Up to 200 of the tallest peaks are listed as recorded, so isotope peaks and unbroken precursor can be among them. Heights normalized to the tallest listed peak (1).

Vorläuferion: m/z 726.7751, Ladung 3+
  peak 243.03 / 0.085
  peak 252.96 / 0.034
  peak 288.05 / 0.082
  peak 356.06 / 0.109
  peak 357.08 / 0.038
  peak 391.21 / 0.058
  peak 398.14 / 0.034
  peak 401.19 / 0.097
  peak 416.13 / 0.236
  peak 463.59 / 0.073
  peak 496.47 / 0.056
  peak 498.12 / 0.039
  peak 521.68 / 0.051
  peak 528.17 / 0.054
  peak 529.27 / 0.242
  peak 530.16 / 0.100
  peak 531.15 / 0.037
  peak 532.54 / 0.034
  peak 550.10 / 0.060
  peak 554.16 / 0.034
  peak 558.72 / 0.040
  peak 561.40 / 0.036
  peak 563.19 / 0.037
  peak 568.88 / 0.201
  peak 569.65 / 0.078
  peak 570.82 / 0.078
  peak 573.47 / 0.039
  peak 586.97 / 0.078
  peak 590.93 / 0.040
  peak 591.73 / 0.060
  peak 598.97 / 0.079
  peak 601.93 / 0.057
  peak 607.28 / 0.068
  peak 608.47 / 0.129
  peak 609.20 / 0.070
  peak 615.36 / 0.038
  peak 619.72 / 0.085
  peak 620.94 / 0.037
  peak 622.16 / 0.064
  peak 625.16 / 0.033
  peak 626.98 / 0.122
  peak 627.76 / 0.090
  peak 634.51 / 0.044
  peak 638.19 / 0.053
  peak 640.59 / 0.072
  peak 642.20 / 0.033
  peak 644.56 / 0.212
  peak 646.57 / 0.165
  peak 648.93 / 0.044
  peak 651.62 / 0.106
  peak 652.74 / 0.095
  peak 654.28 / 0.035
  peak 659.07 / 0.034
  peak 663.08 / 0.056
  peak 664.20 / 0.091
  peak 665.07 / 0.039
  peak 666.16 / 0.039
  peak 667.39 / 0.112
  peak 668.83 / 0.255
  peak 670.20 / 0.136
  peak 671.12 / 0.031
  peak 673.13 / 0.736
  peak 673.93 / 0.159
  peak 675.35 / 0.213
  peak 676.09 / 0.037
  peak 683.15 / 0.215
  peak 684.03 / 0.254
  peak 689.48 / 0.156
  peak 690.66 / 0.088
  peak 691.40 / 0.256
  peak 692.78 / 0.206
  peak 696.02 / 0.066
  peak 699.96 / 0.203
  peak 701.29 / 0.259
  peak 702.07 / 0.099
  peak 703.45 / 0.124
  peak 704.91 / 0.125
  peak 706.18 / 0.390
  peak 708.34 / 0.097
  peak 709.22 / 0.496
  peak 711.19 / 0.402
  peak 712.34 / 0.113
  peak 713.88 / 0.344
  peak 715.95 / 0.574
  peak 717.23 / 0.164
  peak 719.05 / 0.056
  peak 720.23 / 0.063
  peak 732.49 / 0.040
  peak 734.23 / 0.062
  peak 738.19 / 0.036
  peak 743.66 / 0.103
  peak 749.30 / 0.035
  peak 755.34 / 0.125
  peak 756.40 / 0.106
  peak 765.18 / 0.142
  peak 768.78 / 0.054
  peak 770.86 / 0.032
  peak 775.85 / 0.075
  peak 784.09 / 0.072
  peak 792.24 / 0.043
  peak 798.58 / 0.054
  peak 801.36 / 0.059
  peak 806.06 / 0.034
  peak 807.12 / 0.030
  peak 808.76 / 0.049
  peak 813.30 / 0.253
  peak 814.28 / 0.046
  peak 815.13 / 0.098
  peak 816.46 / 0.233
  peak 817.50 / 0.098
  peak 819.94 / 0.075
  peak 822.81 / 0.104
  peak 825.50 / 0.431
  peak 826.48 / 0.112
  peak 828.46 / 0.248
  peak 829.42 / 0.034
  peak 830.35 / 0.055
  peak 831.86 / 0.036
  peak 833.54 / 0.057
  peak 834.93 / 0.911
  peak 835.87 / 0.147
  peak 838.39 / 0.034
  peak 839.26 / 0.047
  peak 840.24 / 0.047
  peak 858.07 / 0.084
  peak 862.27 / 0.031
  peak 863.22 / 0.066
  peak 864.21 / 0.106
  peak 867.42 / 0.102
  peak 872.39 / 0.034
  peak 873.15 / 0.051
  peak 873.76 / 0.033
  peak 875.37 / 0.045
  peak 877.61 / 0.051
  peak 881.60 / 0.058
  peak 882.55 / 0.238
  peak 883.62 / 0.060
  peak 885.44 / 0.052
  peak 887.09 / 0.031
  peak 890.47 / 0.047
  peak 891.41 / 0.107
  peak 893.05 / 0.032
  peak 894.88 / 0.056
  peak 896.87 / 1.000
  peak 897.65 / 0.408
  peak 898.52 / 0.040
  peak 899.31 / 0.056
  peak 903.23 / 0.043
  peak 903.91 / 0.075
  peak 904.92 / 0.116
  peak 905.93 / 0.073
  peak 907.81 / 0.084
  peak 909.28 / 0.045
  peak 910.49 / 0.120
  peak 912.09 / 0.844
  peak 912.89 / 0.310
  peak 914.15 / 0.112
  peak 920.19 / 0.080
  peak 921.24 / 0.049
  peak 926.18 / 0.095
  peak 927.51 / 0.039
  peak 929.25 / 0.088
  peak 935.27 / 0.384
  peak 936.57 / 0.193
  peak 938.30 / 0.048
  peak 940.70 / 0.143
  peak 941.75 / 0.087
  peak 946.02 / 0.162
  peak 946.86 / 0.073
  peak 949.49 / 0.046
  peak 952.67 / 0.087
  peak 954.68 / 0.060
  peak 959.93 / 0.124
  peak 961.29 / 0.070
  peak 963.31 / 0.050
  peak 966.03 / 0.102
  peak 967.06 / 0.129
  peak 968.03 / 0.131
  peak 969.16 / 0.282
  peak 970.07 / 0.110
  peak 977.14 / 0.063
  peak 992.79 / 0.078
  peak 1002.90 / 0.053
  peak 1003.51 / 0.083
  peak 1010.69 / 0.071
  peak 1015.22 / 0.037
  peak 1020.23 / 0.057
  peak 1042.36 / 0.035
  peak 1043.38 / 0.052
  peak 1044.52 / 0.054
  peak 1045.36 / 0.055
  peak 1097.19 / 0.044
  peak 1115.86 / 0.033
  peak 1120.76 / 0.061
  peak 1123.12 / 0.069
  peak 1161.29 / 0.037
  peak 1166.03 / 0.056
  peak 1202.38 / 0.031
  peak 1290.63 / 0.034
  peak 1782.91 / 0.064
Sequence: (+57.02)-GQLPPGPKPLPILGNLLQLR
ID confidence: favoured
Other possibilities: none
Measured neutral mass: 2177.303 Da
Matched peaks:
| m/z | ion |
|---|---|
| 243.03 | b2 |
| 288.05 | y2 |
| 356.06 | b3 |
| 357.08 | b3 M+1 |
| 416.13 | y3 |
| 529.27 | y4 |
| 530.16 | y4 M+1 |
| 550.10 | b5 |
| 568.88 | y10 2+ |
| 607.28 | b6 |
| 608.47 | y17 3+ |
| 626.98 | b12 2+ |
| 642.20 | y5 |
| 813.30 | y7 |
| 815.13 | y15 2+ |
| 816.46 | b16-H2O 2+ |
| 825.50 | b16 2+ |
| 912.09 | y17 2+ |
| 929.25 | b9 |
| 946.02 | b18 2+ |

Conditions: Sample details: material: liver. The protein sample was treated with trypsin for digestion. Fragment ions were generated by CID. Expect fragment mass errors of up to 0.5 m/z.